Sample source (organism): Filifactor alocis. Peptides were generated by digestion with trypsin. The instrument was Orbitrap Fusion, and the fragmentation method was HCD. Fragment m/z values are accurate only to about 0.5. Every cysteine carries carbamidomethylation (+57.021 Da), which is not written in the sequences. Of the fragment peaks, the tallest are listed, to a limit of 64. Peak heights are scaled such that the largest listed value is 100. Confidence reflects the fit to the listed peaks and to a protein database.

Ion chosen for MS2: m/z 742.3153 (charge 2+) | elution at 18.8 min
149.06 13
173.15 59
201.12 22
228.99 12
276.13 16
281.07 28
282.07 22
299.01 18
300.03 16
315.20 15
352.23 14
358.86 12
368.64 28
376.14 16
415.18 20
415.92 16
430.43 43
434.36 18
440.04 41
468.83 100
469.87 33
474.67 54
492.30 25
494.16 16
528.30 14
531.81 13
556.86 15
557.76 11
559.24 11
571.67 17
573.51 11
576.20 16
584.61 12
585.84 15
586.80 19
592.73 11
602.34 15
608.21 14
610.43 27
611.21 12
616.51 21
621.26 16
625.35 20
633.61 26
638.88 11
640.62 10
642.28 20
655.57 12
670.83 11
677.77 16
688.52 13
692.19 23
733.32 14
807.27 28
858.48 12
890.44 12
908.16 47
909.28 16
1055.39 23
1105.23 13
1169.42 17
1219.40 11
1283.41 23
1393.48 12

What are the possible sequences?
TVNNM(+15.99)TDAESEEK 0.99

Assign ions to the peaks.
173.15  a2
201.12  b2
276.13  y2
315.20  b3
492.30  y4
528.30  y9++
559.24  b5-NH3
576.20  b5
621.26  y5
642.28  y11++
692.19  y6
733.32  prec-H2O++
807.27  y7
908.16  y8
909.28  y8 iso1
1055.39  y9
1169.42  y10
1283.41  y11

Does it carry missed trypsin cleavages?
No, none.

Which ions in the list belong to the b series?
b2, b3 and b5.